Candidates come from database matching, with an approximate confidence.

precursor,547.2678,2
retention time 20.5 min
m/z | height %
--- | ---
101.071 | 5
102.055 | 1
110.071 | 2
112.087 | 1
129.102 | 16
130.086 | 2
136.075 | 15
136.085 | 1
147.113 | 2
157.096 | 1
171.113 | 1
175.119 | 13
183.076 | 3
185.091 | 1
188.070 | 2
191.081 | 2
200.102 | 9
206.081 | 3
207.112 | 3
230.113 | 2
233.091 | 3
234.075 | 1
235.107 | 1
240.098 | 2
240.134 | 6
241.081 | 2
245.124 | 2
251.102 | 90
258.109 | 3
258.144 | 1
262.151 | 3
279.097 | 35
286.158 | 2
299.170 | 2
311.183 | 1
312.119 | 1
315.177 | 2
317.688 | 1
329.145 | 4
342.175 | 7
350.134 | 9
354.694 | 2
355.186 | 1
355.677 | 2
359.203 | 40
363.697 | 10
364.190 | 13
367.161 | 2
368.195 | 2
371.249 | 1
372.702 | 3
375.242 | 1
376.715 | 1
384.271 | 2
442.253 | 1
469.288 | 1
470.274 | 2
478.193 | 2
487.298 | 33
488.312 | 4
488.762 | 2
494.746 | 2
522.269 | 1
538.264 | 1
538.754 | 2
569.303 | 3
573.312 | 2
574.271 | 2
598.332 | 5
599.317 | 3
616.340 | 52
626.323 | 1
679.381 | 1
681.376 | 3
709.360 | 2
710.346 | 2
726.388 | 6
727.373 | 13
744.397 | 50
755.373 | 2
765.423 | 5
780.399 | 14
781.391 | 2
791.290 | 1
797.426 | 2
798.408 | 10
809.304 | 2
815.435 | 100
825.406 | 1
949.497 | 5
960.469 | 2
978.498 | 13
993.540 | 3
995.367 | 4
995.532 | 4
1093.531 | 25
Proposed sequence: DYAQEKPSR (confidence 0.99)
Modified residues: none
Elemental formula: C46H72N14O17
Monoisotopic mass: 1092.5200 Da
Share of listed intensity explained: 82%
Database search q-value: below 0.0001
Taxon: Mus musculus
Peaks accounted for: y1+ at 175.119; y2+ at 262.151; y3+ at 359.203; y4+ at 487.298; y5+ at 616.340; y6+ at 744.397; y6++ at 372.702; y7+ at 815.435; y8+ at 978.498; b2+ at 279.097; b3+ at 350.134; b4+ at 478.193; y2-NH3+ at 245.124; y3-NH3+ at 342.175; y4-H2O+ at 469.288; y4-NH3+ at 470.274; y5-H2O+ at 598.332; y5-NH3+ at 599.317; y6-H2O+ at 726.388; y6-NH3+ at 727.373; y6-H2O++ at 363.697; y6-NH3++ at 364.190; y7-H2O+ at 797.426; y7-NH3+ at 798.408; a2+ at 251.102; precursor-H2O++ at 538.264; precursor-NH3++ at 538.754; precursor+ at 1093.531; int. PS-CO at 157.096; int. PS at 185.091; int. AQ at 200.102; int. YA-CO at 207.112; int. QE-CO at 230.113; int. YA at 235.107; int. QE-H2O at 240.098; int. EK-H2O at 240.134; int. QE at 258.109; int. EK at 258.144; int. AQE at 329.145; imm(Q) at 101.071; imm(E) at 102.055; imm(R-NH3) at 112.087; imm(Y) at 136.075

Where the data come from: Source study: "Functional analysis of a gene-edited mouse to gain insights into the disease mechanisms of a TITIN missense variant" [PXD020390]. Species of origin: Mus musculus. Conditions of this sample: material: heart. Enzyme used for proteolysis: trypsin. Instrument = Q Exactive.